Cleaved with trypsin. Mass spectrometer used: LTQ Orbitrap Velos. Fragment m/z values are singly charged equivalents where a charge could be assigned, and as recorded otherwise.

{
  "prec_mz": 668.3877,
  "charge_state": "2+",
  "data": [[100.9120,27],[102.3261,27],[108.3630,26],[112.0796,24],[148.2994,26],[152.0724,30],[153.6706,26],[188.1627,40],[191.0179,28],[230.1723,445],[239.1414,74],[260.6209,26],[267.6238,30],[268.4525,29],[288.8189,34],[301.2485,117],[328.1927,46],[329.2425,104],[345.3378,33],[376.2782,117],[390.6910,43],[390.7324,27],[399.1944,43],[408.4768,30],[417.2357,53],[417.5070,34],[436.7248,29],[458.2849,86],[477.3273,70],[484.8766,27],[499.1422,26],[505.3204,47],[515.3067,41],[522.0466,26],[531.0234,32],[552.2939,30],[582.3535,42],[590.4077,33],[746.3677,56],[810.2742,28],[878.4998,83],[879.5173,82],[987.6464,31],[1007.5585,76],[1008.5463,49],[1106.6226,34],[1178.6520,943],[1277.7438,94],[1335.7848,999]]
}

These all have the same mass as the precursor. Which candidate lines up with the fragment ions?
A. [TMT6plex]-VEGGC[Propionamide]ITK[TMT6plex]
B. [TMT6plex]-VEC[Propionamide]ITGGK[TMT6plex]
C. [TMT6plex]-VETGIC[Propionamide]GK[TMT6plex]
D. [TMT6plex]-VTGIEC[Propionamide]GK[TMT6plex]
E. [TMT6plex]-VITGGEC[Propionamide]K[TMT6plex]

Option A: [TMT6plex]-VEGGC[Propionamide]ITK[TMT6plex].

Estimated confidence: 99%
Identified fragments: intact tag (230.1723), a1 (301.2485), b1 (329.2425), y1 (376.2782), b2 (458.2849), y2 (477.3273), b3 (515.3067), y3 (590.4077), b5 (746.3677), y6 (878.4998), y7 (1007.5585), prec (1335.7848)